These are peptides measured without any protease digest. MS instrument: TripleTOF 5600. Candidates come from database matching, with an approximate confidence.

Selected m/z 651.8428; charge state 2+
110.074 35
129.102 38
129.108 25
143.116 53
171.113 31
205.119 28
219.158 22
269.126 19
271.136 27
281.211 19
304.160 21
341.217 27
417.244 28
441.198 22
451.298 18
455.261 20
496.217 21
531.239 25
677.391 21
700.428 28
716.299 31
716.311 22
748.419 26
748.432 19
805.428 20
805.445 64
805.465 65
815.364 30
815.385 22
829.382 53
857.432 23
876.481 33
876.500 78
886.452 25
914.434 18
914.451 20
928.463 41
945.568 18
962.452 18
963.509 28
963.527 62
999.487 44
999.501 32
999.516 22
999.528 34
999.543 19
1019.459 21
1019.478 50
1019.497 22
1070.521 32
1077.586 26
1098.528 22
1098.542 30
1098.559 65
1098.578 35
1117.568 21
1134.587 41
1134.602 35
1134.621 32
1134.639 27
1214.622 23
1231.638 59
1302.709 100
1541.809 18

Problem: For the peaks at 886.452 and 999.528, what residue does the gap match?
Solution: The gap is 113.076, which matches leucine or isoleucine (L/I), residue mass 113.084.

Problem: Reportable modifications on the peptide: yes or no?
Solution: No.

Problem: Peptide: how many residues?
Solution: Its length is 13 residues.

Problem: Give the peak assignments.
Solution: 269.126 is internal-PGN, 304.160 is y2, 417.244 is y3, 677.391 is y5, 748.432 is y6, 805.465 is y7, 876.500 is y8, 886.452 is b10, 963.527 is y9, 999.528 is b11, 1077.586 is y10, 1117.568 is y11-NH3, 1134.587 is y11, 1214.622 is y12-NH3, 1231.638 is y12

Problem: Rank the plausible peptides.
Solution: APGNSAGAFLIRE
P(correct): 0.99